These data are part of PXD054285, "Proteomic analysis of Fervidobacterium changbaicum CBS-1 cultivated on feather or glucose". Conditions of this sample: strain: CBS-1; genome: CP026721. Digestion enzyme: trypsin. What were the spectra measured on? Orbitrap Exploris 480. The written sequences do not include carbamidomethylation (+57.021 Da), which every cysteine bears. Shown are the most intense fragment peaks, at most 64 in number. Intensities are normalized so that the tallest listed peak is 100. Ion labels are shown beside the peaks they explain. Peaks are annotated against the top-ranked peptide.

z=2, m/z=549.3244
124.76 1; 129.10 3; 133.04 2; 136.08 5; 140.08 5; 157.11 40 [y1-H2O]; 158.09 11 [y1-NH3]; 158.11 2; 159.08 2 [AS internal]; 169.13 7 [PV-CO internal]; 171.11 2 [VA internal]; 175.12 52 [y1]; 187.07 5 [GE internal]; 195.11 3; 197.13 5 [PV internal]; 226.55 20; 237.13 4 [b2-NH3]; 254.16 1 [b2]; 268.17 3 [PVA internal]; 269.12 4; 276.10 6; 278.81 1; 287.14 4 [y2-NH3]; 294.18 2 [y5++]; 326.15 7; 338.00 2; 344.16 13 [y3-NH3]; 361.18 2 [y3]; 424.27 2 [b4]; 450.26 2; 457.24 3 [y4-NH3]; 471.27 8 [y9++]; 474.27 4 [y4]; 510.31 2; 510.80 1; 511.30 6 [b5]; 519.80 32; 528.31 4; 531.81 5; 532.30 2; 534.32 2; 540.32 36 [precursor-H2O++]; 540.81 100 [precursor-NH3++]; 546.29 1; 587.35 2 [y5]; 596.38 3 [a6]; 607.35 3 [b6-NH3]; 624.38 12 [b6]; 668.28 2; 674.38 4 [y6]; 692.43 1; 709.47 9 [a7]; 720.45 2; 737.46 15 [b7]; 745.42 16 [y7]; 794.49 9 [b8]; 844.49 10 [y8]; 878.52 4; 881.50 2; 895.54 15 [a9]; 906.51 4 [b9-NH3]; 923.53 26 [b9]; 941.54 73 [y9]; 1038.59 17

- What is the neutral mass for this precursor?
  1096.634 Da, which is the difference m/z − 1.00728 multiplied by 2.

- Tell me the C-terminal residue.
  R, that is, arginine.

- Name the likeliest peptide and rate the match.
  RPVASLIGER
Confidence: near certain
Alternatives: none found

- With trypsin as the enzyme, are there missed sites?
  Zero.

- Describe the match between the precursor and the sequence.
  We calculate m/z 549.3249, so the error is -1.0 ppm.

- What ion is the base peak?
  Ion: precursor-NH3++. m/z: 540.81. Corresponds to the whole peptide after loss of ammonia.

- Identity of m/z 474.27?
  m/z 474.27 is labelled y4, which refers to the last 4 residues (IGER), charge 1+.